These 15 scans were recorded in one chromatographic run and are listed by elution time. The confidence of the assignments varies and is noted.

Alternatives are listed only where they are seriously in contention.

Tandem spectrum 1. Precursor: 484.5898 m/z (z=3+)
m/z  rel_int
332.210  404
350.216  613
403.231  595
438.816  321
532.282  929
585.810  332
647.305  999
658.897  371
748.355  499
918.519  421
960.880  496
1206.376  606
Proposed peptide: VIHPGVTTDEIDR (fairly high)
Chemical formula: C62H102N18O22; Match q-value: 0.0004; Neutral mass: 1450.748 Da
Assignments: b3-18 = 332.210 | b3 = 350.216 | y3 = 403.231 | y4 = 532.282 | y5 = 647.305 | y6 = 748.355

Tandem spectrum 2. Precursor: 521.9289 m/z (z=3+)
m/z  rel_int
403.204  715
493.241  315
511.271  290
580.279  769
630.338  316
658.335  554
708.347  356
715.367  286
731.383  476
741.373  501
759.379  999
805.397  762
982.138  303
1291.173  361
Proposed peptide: GERPAFTPQSGNFR (fairly high)
Chemical formula: C68H102N22O21; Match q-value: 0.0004; Neutral mass: 1562.765 Da
Assignments: y7(2+) = 403.204 | b5 = 511.271 | y5 = 580.279 | a6 = 630.338 | b6 = 658.335 | y6 = 708.347 | a7 = 731.383 | b7-18 = 741.373 | b7 = 759.379 | y7 = 805.397

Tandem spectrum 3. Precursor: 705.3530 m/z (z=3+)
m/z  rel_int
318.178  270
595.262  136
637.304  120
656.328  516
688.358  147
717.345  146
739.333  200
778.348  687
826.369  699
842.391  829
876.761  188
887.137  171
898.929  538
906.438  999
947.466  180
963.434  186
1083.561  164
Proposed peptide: FGIIKGTMTTTHSYTGDQR (fairly high)
Chemical formula: C91H144N26O30S; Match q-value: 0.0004; Neutral mass: 2113.037 Da
Assignments: b3 = 318.178 | y18(3+) = 656.328 | b13(2+) = 688.358 | y6 = 739.333 | y14(2+) = 778.348 | y7 = 826.369 | y15(2+) = 842.391 | y16(2+) = 898.929 | b17(2+) = 906.438 | y8 = 963.434

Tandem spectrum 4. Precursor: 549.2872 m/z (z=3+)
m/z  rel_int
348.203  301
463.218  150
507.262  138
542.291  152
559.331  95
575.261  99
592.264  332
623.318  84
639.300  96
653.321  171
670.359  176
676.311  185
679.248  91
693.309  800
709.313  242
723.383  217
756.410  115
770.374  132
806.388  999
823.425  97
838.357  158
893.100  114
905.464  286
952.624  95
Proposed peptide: LNTVNQAVITEDGSGK (fairly high)
Chemical formula: C68H116N20O27; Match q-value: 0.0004; Neutral mass: 1644.840 Da
Assignments: y5 = 463.218 | b5 = 542.291 | y6 = 592.264 | b6-17 = 653.321 | b6 = 670.359 | y7 = 693.309 | b7-18 = 723.383 | y8 = 806.388 | b8-17 = 823.425 | y9 = 905.464

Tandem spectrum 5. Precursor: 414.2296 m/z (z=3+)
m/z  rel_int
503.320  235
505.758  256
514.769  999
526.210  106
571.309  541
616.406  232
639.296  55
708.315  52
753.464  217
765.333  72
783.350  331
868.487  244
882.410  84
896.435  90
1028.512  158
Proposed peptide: VIC[+57.0215]DHLSLGVK (high)
Chemical formula: C54H93N15O16S; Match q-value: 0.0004; Neutral mass: 1239.667 Da
Assignments: y5 = 503.320 | y9-18(2+) = 505.758 | y9(2+) = 514.769 | internal IC[+57.0215]DH = 526.210 | y10(2+) = 571.309 | y6 = 616.406 | y7 = 753.464 | y8 = 868.487 | y9 = 1028.512

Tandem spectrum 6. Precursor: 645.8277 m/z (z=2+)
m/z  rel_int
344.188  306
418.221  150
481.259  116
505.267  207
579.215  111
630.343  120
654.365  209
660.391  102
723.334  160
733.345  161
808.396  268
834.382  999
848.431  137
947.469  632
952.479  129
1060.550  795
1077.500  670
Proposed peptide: TELLTDEADGVK (fairly high)
Chemical formula: C54H91N13O23; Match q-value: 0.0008; Neutral mass: 1289.641 Da
Assignments: b3 = 344.188 | y7 = 733.345 | y8 = 834.382 | y9 = 947.469 | y10 = 1060.550

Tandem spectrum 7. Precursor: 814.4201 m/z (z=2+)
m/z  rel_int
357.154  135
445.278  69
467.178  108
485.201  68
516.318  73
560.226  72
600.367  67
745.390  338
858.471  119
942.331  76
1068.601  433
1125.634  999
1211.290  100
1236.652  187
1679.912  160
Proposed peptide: DGTTQGPLINDAAVQK (fairly high)
Chemical formula: C68H114N20O26; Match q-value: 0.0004; Neutral mass: 1626.826 Da
Assignments: y4 = 445.278 | b5-18 = 485.201 | y5 = 516.318 | b6 = 560.226 | y7 = 745.390 | y8 = 858.471 | y10 = 1068.601 | y11 = 1125.634 | y12-17 = 1236.652

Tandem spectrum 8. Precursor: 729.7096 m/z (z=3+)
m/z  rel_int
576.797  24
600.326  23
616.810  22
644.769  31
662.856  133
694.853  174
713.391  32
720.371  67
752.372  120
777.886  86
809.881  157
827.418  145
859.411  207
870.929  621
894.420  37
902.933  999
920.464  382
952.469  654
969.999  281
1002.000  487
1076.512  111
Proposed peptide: AIVVSVDDGVRPNSNM[+15.9949]ADLAK (fairly high)
Chemical formula: C91H155N27O33S; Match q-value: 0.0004; Neutral mass: 2186.107 Da
Assignments: y11(2+) = 616.810 | y13-64(2+) = 662.856 | y13(2+) = 694.853 | y14-64(2+) = 720.371 | y14(2+) = 752.372 | y15-64(2+) = 777.886 | y15(2+) = 809.881 | y16-64(2+) = 827.418 | y16(2+) = 859.411 | y17-64(2+) = 870.929 | y17-17(2+) = 894.420 | y17(2+) = 902.933 | y18-64(2+) = 920.464 | y18(2+) = 952.469 | y19-64(2+) = 969.999 | y19(2+) = 1002.000 | y10 = 1076.512

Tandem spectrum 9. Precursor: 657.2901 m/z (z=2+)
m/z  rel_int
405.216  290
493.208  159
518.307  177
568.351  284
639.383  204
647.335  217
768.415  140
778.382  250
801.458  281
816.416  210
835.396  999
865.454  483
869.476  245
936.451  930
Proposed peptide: DDFTGMELSGNK (fairly high)
Chemical formula: C54H84N14O22S; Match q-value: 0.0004; Neutral mass: 1312.566 Da
Assignments: y4 = 405.216 | y5 = 518.307 | y6 = 647.335 | y7 = 778.382 | y8 = 835.396 | y9 = 936.451

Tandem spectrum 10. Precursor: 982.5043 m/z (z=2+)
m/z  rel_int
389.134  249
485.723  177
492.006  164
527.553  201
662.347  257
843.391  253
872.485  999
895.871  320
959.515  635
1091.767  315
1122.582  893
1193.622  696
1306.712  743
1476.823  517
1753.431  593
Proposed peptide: NC[+57.0215]NVGLLAYSPLGGGSLSGK (fairly high)
Chemical formula: C84H138N24O28S; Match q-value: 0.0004; Neutral mass: 1962.994 Da
Assignments: y8 = 662.347 | y10 = 872.485 | y11 = 959.515 | y12 = 1122.582 | y13 = 1193.622 | y14 = 1306.712 | y16 = 1476.823

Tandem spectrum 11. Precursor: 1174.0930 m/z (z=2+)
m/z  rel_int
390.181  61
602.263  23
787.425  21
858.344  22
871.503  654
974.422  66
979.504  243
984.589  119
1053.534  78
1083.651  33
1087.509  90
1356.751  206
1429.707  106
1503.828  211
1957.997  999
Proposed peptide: NQFPGANDFGSEVIPGATSLGLR (fairly high)
Chemical formula: C103H159N29O34; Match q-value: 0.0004; Neutral mass: 2346.171 Da
Assignments: b3 = 390.181 | y9 = 871.503 | y20(2+) = 979.504 | y10 = 984.589 | y11 = 1083.651 | y14 = 1356.751 | y15 = 1503.828 | y20 = 1957.997

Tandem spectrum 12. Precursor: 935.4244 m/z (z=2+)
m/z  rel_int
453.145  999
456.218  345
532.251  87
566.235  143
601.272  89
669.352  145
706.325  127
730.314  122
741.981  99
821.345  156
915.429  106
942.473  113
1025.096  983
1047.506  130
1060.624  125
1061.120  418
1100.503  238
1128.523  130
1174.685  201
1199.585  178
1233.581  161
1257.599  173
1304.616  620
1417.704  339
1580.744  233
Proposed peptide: C[+57.0215]EYLADAIIDSYHNVS (high)
Chemical formula: C81H120N20O29S; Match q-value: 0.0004; Neutral mass: 1868.834 Da
Assignments: b3 = 453.145 | y4 = 456.218 | b4 = 566.235 | y5-18 = 601.272 | y6 = 706.325 | y7 = 821.345 | y9 = 1047.506 | y11 = 1233.581 | y12 = 1304.616 | y13 = 1417.704 | y14 = 1580.744

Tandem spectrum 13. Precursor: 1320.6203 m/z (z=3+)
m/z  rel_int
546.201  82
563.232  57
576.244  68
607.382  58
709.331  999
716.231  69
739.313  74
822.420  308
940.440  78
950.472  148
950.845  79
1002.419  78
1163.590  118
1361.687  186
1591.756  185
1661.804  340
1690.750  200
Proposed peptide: MGGTTQYTVNNQMVNATLM[+15.9949]NIADNPTNVQLPGMYNK (very low); else MGGTTQYTVNNQM[+15.9949]VNATLMNIADNPTNVQLPGMYNK (very low)
Same sequence; the site is what is uncertain.
Neutral mass: 3958.839 Da
Assignments for the first candidate: internal PGMYN = 563.232 | b6 = 576.244 | y6 = 709.331 | b7 = 739.313 | y7 = 822.420 | y8 = 950.472 | y10 = 1163.590 | y12 = 1361.687 | y15 = 1661.804

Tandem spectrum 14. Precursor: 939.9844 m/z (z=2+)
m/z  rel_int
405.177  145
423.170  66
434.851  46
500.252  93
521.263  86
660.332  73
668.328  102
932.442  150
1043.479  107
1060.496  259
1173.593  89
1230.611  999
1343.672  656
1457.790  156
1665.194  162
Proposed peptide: ATYSLLGLQTYFTSGEK (fairly high)
Chemical formula: C86H131N19O28; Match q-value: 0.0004; Neutral mass: 1877.954 Da
Assignments: b4-18 = 405.177 | y5 = 521.263 | y6 = 668.328 | y8 = 932.442 | y9-17 = 1043.479 | y9 = 1060.496 | y10 = 1173.593 | y11 = 1230.611 | y12 = 1343.672

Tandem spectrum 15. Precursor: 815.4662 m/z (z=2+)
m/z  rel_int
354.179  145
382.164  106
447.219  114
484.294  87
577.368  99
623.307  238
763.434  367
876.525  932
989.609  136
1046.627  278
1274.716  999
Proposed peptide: ELLGGNGILADFLVAK (fairly high)
Chemical formula: C75H124N18O22; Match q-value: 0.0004; Neutral mass: 1628.918 Da
Assignments: y5 = 577.368 | b7-18 = 623.307 | y7 = 763.434 | y8 = 876.525 | y9 = 989.609 | y10 = 1046.627 | y13 = 1274.716

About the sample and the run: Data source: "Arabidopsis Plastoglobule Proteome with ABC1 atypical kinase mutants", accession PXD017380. The sample is from Arabidopsis thaliana. Thylakoids pelleted from leaf homogenate; plastoglobules released by sonication and floated on sucrose, lyophilized; SDS-PAGE, lanes cut into 7 or 9 slices, in-gel trypsin digestion; label-free nano-LC-MS/MS on Q Exactive. Experimental condition: strain: Col-0; time: 2.5 weeks growth; medium: soil, 16 hour photoperiod. The digest was prepared with trypsin. The instrument used was Q Exactive.